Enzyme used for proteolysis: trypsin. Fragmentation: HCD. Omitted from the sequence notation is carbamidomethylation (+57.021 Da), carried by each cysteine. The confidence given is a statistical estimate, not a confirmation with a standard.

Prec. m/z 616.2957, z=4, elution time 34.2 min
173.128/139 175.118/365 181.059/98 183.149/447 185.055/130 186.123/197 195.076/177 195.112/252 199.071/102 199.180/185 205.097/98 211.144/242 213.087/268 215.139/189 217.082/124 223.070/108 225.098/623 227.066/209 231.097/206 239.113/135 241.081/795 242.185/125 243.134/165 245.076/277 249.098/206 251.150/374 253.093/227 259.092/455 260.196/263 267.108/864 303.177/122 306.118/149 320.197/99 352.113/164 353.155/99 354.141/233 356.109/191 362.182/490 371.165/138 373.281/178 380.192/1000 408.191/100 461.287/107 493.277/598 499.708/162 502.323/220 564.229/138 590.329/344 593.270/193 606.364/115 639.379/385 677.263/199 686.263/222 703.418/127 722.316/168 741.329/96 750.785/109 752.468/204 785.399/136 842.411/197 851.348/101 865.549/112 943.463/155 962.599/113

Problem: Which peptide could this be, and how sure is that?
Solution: HSEKEEEEEEDEPLIHEIIK - 99%

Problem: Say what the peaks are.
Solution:
* 225.098 = b2
* 242.185 = y2-H2O
* 260.196 = y2
* 320.197 = y5++
* 354.141 = b3
* 362.182 = IHE-H2O internal
* 373.281 = y3
* 380.192 = IHE internal
* 461.287 = PLIH internal
* 493.277 = LIHE internal
* 499.708 = b8++
* 502.323 = y4
* 564.229 = b9++
* 590.329 = PLIHE internal
* 593.270 = b5-H2O
* 639.379 = y5
* 677.263 = b11-H2O++
* 686.263 = b11++
* 703.418 = PLIHEI internal
* 722.316 = b6-H2O
* 750.785 = b12++
* 752.468 = y6
* 851.348 = b7-H2O
* 865.549 = y7
* 962.599 = y8